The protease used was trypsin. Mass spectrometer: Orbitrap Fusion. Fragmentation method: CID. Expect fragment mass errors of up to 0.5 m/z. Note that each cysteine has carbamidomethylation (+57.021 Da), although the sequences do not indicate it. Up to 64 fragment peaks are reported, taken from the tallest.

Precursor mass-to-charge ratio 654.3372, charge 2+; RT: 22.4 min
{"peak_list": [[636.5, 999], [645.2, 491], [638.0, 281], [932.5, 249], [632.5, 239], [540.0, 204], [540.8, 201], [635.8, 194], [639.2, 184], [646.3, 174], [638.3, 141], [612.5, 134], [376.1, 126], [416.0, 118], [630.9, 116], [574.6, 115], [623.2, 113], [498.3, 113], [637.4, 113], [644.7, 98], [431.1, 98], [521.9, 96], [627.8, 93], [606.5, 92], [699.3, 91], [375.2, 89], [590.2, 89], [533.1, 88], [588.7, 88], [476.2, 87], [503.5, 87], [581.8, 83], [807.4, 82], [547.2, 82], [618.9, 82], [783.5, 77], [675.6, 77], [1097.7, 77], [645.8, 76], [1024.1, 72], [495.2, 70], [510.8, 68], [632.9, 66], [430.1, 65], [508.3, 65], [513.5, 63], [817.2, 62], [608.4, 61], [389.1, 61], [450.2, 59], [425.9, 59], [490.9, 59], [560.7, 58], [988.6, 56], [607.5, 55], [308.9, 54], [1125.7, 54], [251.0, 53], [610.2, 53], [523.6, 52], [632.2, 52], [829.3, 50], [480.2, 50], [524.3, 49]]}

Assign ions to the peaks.
376.1 → y4
932.5 → b8
829.3 → y8-17
988.6 → y9-18
590.2 → b5 or y6
645.2 → prec-18^2

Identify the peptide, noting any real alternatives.
#1 TSICQKVDAGTK: 0.95

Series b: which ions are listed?
b8.

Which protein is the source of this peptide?
F12K11.19 (Q9SHJ1), residues 253 to 264; number of other genes with the same peptide: 5.

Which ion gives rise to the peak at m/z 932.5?
Identity of m/z 932.5: b8 - the first 8 residues (TSICQKVD), charge 1+.